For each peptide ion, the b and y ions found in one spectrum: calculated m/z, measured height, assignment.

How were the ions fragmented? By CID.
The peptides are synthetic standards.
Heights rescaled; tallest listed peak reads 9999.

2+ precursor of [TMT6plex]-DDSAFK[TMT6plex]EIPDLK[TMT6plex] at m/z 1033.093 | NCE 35
'345.197': 400 "b1"
'376.276': 1200 "y1"
'460.224': 1600 "b2"
'489.360': 9999 "y2"
'547.256': 300 "b3"
'561.813': 200 "b6 2+"
'604.387': 300 "y3"
'618.293': 400 "b4"
'626.335': 800 "b7 2+"
'650.916': 300 "y7 2+"
'682.877': 1100 "b8 2+"
'701.440': 7597 "y4"
'724.450': 700 "y8 2+"
'731.403': 100 "b9 2+"
'759.968': 400 "y9 2+"
'765.362': 700 "b5"
'788.917': 4499 "b10 2+"
'803.484': 7797 "y10 2+"
'814.524': 2099 "y5"
'845.459': 800 "b11 2+"
'860.998': 6401 "y11 2+"
'943.566': 1200 "y6"
'1122.620': 1300 "b6"
'1251.662': 4399 "b7"
'1300.824': 800 "y7"
'1364.746': 6401 "b8"
'1447.892': 600 "y8"
'1461.799': 200 "b9"
'1518.930': 200 "y9"
'1576.826': 9599 "b10"
'1605.962': 1899 "y10"
'1689.910': 800 "b11"
'1720.989': 400 "y11"

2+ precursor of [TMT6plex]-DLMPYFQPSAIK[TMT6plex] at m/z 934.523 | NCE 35
'345.197': 3798 "b1"
'376.276': 2099 "y1"
'458.281': 5400 "b2"
'489.360': 1100 "y2"
'560.397': 800 "y3"
'589.322': 8900 "b3"
'591.840': 600 "y8 2+"
'640.366': 300 "y9 2+"
'647.429': 500 "y4"
'686.374': 400 "b4"
'744.482': 8798 "y5"
'849.438': 1500 "b5"
'872.540': 1200 "y6"
'996.506': 1999 "b6"
'1019.609': 1600 "y7"
'1124.565': 4199 "b7"
'1182.672': 500 "y8"
'1221.618': 100 "b8"
'1279.725': 9999 "y9"
'1308.650': 200 "b9"
'1379.687': 400 "b10"
'1410.765': 900 "y10"
'1492.771': 700 "b11"
'1523.849': 500 "y11"

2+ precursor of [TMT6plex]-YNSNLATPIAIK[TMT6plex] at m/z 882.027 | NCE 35
'376.276': 4199 "y1"
'393.234': 1100 "b1"
'489.360': 2500 "y2"
'507.276': 1000 "b2"
'560.397': 3601 "y3"
'594.308': 900 "b3"
'673.481': 300 "y4"
'708.351': 2600 "b4"
'770.534': 9999 "y5"
'821.435': 4299 "b5"
'871.581': 1899 "y6"
'892.473': 3601 "b6"
'942.619': 3501 "y7"
'993.520': 7499 "b7"
'1055.703': 1100 "y8"
'1169.745': 800 "y9"
'1203.657': 1999 "b9"
'1256.778': 1000 "y10"
'1274.694': 1700 "b10"
'1370.820': 1400 "y11"
'1387.778': 2199 "b11"

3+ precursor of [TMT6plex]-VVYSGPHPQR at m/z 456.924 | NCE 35
'175.119': 1200 "y1"
'200.619': 200 "y3 2+"
'269.148': 700 "y4 2+"
'303.178': 200 "y2"
'317.675': 900 "y5 2+"
'329.239': 600 "b1"
'346.185': 1100 "y6 2+"
'389.701': 800 "y7 2+"
'400.230': 9999 "y3"
'428.307': 2300 "b2"
'471.233': 2199 "y8 2+"
'485.271': 1700 "b7 2+"
'520.767': 900 "y9 2+"
'533.798': 200 "b8 2+"
'537.289': 1500 "y4"
'591.370': 1600 "b3"
'597.827': 1200 "b9 2+"
'634.342': 900 "y5"
'678.402': 900 "b4"
'691.363': 600 "y6"
'735.424': 3601 "b5"
'778.395': 400 "y7"
'832.477': 300 "b6"
'969.536': 100 "b7"

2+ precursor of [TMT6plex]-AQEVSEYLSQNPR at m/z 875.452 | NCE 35
'272.172': 900 "y2"
'301.207': 1999 "b1"
'386.215': 900 "y3"
'429.266': 3300 "b2"
'503.751': 300 "y8 2+"
'514.273': 800 "y4"
'547.267': 100 "y9 2+"
'558.308': 9999 "b3"
'596.801': 100 "y10 2+"
'601.305': 4099 "y5"
'657.377': 6601 "b4"
'661.323': 100 "y11 2+"
'714.389': 2700 "y6"
'725.352': 100 "y12 2+"
'744.409': 3401 "b5"
'877.453': 300 "y7"
'1006.495': 2199 "y8"
'1036.515': 5097 "b7"
'1093.527': 9198 "y9"
'1149.599': 5000 "b8"
'1192.596': 7402 "y10"
'1236.631': 1500 "b9"
'1321.638': 3501 "y11"
'1364.690': 1600 "b10"
'1449.697': 3999 "y12"
'1478.732': 3798 "b11"
'1575.785': 900 "b12"

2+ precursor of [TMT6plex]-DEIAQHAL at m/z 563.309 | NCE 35
'326.692': 600 "y6 2+"
'340.198': 700 "y3"
'345.197': 200 "b1"
'462.243': 8398 "b6 2+"
'474.240': 300 "b2"
'497.761': 9999 "b7 2+"
'539.294': 200 "y5"
'587.324': 500 "b3"
'652.378': 100 "y6"
'658.361': 700 "b4"
'781.420': 100 "y7"
'786.419': 4399 "b5"
'923.478': 200 "b6"

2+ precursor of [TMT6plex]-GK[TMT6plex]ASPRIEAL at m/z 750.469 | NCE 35
'528.340': 3000 "b6 2+"
'584.882': 857 "b7 2+"
'607.377': 428 "y9 2+"
'644.450': 1000 "b2"
'649.403': 9999 "b8 2+"
'684.922': 4284 "b9 2+"
'698.420': 1571 "y6"
'715.487': 714 "b3"
'785.452': 1000 "y7"
'802.519': 1000 "b4"
'856.489': 1285 "y8"
'1213.747': 286 "y9"

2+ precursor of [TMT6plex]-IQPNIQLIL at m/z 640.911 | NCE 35
'245.186': 3334 "y2"
'471.313': 1667 "b2"
'486.329': 3334 "y4"
'795.493': 5000 "b5"
'810.508': 1667 "y7"
'923.551': 5000 "b6"
'1036.635': 9999 "b7"

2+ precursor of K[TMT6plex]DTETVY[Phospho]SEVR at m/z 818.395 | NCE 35
'274.187': 2400 "y2"
'367.149': 100 "y5 2+"
'403.230': 300 "y3"
'452.253': 200 "b6 2+"
'467.208': 100 "y7 2+"
'473.292': 9999 "b2"
'490.262': 700 "y4"
'531.729': 200 "y8 2+"
'573.768': 200 "b7 2+"
'574.340': 500 "b3"
'582.253': 400 "y9 2+"
'617.284': 300 "b8 2+"
'681.805': 300 "b9 2+"
'703.382': 2800 "b4"
'731.339': 800 "b10 2+"
'733.292': 5297 "y5"
'804.430': 1000 "b5"
'832.360': 600 "y6"
'903.498': 1999 "b6"
'933.408': 2800 "y7"
'1062.450': 300 "y8"
'1146.528': 1999 "b7"
'1163.498': 7597 "y9"
'1233.560': 200 "b8"
'1278.525': 400 "y10"
'1362.603': 2400 "b9"
'1461.671': 1600 "b10"

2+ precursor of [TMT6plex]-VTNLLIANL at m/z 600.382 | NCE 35
'246.145': 2162 "y2"
'317.182': 3242 "y3"
'329.239': 270 "b1"
'430.286': 1891 "b2"
'543.350': 540 "y5"
'544.329': 540 "b3"
'657.413': 1621 "b4"
'770.497': 9999 "b5"
'883.581': 9729 "b6"
'954.619': 6484 "b7"